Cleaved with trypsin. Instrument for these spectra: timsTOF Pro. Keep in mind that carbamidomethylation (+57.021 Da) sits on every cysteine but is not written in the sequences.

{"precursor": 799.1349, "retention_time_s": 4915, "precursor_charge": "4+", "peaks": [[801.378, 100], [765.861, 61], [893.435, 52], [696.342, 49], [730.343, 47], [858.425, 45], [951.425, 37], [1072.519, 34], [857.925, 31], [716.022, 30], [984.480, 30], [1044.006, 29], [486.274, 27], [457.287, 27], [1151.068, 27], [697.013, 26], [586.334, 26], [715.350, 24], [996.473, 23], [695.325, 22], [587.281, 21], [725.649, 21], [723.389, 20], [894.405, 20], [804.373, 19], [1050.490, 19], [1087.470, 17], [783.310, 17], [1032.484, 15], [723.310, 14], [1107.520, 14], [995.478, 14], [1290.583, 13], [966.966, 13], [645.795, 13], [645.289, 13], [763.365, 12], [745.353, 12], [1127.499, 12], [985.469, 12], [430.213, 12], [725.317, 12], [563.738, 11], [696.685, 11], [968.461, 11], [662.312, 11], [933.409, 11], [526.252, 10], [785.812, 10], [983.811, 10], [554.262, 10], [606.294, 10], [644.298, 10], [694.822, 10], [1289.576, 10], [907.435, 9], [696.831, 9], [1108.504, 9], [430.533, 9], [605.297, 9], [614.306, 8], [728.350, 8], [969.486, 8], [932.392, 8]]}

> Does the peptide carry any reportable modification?
No, none.

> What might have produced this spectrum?
1. LDAGTFGTMGVGPGFAIAAAVYCQDHEPGKR (prob. 0.99)

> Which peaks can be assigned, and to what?
457.287 -> y4 | 586.334 -> y5 | 723.389 -> y6 | 1289.576 -> y10 | 645.289 -> y10 2+ | 430.533 -> y10 3+ | 694.822 -> y11 2+ | 730.343 -> y12 2+ | 765.861 -> y13 2+ | 801.378 -> y14 2+ | 857.925 -> y15 2+ | 893.435 -> y16 2+ | 966.966 -> y17 2+ | 995.478 -> y18 2+ | 1044.006 -> y19 2+ | 696.342 -> y19 3+ | 1072.519 -> y20 2+ | 715.350 -> y20 3+ | 605.297 -> b6 | 662.312 -> b7 | 763.365 -> b8 | 894.405 -> b9 | 951.425 -> b10 | 1050.490 -> b11 | 1107.520 -> b12 | 1108.504 -> y9-H2O | 587.281 -> b6-H2O | 644.298 -> b7-H2O | 745.353 -> b8-H2O | 933.409 -> b10-H2O | 1032.484 -> b11-H2O | 486.274 -> internal PGFAI | 645.795 -> y10 2+ 13C | 858.425 -> y15 2+ 13C | 1290.583 -> y10 13C

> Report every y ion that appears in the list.
y4, y5, y6, y10, y11, y12, y13, y14, y15, y16, y17, y18, y19 and y20.